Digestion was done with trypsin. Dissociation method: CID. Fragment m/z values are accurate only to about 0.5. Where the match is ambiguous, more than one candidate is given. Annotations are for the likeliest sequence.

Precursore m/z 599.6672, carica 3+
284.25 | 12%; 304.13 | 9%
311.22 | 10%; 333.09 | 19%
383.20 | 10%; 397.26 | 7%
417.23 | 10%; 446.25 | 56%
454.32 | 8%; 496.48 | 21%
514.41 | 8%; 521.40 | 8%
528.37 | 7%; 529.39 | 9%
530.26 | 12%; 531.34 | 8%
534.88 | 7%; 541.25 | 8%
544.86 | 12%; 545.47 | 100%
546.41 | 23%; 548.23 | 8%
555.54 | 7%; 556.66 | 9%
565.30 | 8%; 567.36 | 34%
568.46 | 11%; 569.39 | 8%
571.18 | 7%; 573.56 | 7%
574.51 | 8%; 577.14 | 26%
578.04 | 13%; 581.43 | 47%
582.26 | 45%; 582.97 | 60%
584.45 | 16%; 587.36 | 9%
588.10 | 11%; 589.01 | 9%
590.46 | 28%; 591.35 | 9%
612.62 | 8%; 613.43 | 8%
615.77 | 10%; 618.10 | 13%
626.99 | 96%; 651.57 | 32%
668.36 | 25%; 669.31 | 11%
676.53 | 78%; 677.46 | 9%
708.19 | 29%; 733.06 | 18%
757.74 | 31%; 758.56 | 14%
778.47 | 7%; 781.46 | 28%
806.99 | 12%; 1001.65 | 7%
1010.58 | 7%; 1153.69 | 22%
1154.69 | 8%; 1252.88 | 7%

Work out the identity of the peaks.
b3 at 284.25, y4 at 446.25, b5 at 496.48, y5-17 at 528.37, y5 at 545.47, y5 iso1 at 546.41, b6 at 567.36, b6 iso1 at 568.46, y11(2+) at 615.77, b12-18(2+) at 618.10, b12(2+) at 626.99, y12(2+) at 651.57, b13(2+) at 676.53, y13(2+) at 708.19, b14(2+) at 733.06, y14(2+) at 757.74, y7 at 758.56, b8-18 at 778.47, y15(2+) at 806.99, y9 at 1001.65, b11 at 1153.69, b11 iso1 at 1154.69, b12 at 1252.88

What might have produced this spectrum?
ALVVLADNDQNVVLSAR
P(correct): 99%
Close rivals: none close

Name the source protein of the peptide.
Large ribosomal subunit protein uL4 (rplD, A0A1M5ZRQ2, Butyrivibrio fibrisolvens), residues 152 to 168.

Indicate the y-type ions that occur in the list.
y4, y5, y7, y9, y11, y12, y13, y14 and y15.